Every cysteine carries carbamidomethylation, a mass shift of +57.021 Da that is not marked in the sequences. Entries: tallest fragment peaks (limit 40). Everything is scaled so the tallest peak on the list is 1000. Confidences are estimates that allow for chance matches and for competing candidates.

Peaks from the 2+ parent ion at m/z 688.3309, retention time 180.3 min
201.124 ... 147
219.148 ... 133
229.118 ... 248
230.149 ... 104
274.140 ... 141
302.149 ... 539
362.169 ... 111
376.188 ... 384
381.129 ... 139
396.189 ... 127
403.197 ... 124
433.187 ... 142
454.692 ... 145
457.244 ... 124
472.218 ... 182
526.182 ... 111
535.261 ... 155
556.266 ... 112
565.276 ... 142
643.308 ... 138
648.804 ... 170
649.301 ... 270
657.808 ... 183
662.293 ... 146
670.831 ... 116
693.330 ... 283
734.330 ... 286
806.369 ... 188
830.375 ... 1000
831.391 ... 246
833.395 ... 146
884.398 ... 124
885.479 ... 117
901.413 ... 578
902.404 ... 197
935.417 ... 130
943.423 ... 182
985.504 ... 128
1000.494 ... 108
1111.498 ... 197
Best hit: LDFVAPATGAHNY
Match confidence: 99%
Theoretical neutral mass: 1374.6568 Da
Intensity explained: 41%
Bond coverage: 6 of 12
From protein: U5 small nuclear ribonucleoprotein 200 kDa helicase (SNRNP200, O75643)
Protein positions: 2092-2104
Residues the ladder does not order: L1-D2, P6-A7, T8-A10, H11-Y13
Fragment matches:
* 433.187 = y3
* 662.293 = y6
* 830.375 = y8
* 901.413 = y9
* 1000.494 = y10
* 229.118 = b2
* 376.188 = b3
* 884.398 = y9-NH3
* 565.276 = y11-H2O++
* 457.244 = b4-H2O
* 201.124 = a2
* 362.169 = DFV internal
* 535.261 = PATGAH internal

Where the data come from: Material from Homo sapiens was analysed. Sample conditions: material: cell lysate tryptic digest; method: 1D RP UHPLC-MS/MS, 600 min gradient. Spectra were acquired by HCD fragmentation.